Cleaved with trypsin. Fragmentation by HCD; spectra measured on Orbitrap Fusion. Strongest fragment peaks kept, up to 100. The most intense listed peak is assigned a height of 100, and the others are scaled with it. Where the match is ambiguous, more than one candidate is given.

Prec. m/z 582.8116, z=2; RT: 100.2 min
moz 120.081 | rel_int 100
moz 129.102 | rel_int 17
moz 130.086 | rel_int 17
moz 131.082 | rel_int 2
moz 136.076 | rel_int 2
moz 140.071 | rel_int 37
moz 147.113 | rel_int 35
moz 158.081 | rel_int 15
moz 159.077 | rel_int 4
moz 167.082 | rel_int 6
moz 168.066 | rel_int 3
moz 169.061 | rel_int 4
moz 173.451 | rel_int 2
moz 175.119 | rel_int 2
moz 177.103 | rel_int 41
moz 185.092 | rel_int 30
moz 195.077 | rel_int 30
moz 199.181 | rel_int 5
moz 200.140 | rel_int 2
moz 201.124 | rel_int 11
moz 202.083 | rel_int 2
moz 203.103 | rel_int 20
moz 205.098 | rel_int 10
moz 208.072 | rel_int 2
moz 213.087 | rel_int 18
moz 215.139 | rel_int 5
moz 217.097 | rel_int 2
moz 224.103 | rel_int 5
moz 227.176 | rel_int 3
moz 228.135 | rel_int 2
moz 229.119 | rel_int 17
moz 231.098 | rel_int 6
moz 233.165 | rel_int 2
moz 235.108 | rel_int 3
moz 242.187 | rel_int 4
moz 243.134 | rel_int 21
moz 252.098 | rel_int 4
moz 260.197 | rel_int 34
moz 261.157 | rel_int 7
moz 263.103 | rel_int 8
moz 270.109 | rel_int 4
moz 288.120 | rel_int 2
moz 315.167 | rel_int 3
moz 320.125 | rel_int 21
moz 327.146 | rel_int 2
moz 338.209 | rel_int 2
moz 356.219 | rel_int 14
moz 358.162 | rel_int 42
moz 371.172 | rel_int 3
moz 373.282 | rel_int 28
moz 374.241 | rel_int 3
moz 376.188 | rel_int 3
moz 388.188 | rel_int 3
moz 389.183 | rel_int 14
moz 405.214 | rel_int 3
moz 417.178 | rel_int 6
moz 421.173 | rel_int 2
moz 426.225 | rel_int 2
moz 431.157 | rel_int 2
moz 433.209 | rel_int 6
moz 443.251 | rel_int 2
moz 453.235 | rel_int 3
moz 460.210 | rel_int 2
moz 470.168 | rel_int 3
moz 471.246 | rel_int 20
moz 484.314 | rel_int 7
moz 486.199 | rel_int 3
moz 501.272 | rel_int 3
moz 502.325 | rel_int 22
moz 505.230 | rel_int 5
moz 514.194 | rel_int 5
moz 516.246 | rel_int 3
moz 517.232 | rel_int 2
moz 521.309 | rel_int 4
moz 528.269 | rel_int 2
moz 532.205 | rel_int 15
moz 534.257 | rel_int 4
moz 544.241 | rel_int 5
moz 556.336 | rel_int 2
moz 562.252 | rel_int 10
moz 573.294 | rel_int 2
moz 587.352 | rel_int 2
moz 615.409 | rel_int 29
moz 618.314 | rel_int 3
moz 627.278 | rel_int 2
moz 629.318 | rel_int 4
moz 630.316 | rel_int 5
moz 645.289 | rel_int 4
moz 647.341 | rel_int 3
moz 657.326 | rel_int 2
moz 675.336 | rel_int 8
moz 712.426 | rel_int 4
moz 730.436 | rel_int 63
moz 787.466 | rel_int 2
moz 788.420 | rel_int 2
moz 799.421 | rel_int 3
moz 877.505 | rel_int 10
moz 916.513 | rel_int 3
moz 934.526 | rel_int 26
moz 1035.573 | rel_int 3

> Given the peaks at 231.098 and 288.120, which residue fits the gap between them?
The separation is 57.022, consistent with glycine (G) at residue mass 57.021.

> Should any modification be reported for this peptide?
Modifications to report: none.

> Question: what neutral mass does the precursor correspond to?
The calculation (m/z − 1.00728) × 2 returns 1163.609 Da.

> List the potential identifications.
ETGFDLELLK (0.99)

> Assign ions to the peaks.
120.08 [immonium F], 730.44 [y6], 358.16 [DLE internal], 177.10 [GF-CO internal], 147.11 [y1], 260.20 [y2], 615.41 [y5], 373.28 [y3], 934.53 [y8], 502.33 [y4], 243.13 [LE internal], 320.13 [GFD internal], 471.25 [DLEL internal], 203.10 [a2], 213.09 [b2-H2O], 129.10 [y1-H2O], 229.12 [DL internal], 130.09 [y1-NH3], 532.21 [b5-H2O], 356.22 [LEL internal], 201.12 [DL-CO internal], 877.51 [y7], 205.10 [GF internal], 263.10 [FD internal], 484.31 [y4-H2O], 433.21 [GFDL internal], 417.18 [b4-H2O], 231.10 [b2], 215.14 [LE-CO internal], 505.23 [FDLE internal], 199.18 [LL-CO internal], 242.19 [y2-H2O], 645.29 [b6-H2O], 270.11 [b3-H2O], 159.08 [TG internal], 712.43 [y6-H2O], 235.11 [FD-CO internal], 227.18 [LL internal], 376.19 [FDL internal], 916.51 [y8-H2O], 1035.57 [y9], 131.08 [TG-CO internal], 421.17 [TGFD internal], 338.21 [LEL-H2O internal], 288.12 [b3]

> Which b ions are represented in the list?
b2 and b3.